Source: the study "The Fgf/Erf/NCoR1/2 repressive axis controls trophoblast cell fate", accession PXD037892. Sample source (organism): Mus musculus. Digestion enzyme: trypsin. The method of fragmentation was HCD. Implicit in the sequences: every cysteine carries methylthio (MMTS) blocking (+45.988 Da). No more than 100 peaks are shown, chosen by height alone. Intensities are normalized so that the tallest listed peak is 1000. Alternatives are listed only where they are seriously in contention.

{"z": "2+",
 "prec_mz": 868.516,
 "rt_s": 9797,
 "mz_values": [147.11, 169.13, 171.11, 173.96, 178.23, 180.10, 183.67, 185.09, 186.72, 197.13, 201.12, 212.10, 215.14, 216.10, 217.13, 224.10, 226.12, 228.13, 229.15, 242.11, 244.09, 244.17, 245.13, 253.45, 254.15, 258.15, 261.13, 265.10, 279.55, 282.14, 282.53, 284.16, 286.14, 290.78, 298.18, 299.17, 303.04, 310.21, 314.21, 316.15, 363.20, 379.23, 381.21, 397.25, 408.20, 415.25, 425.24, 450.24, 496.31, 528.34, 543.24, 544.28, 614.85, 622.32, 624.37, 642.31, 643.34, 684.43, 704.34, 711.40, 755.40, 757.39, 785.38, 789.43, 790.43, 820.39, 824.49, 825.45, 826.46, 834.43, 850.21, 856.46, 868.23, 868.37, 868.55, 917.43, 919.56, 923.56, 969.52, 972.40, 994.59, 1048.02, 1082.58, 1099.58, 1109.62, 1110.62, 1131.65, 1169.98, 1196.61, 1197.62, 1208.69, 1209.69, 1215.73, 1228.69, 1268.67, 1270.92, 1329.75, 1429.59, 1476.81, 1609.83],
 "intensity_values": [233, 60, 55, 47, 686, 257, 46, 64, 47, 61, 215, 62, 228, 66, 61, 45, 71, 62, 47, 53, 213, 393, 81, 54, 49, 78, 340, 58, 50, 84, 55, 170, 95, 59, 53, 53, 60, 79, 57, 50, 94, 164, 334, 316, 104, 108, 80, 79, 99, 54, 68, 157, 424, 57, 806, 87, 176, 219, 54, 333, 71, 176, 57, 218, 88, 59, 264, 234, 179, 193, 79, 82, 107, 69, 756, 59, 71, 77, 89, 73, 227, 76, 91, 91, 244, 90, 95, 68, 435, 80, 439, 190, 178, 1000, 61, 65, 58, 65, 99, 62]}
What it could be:
#1 ISLTIVDAVISPPSVPK, 99%
Modifications: none
Chemical formula: C80H138N18O24
Calculated monoisotopic mass: 1735.0131 Da
Explained intensity: 32%
From protein: DNA-directed RNA polymerase I subunit RPA2 (Polr1b, P70700)
Species: Mus musculus
Fragment matches: {"624.37": "y6", "1208.69": "y12", "244.17": "y2", "381.21": "internal PPSV", "711.40": "y7", "397.25": "b4-H2O", "824.49": "y8", "1109.62": "y11", "147.11": "y1", "994.59": "y10", "201.12": "b2", "1209.69": "y12 iso1", "284.16": "internal PSV", "415.25": "b4", "286.14": "internal VDA", "1110.62": "y11 iso1", "282.14": "internal SPP", "923.56": "y9", "314.21": "b3", "528.34": "b5", "298.18": "internal ISP"}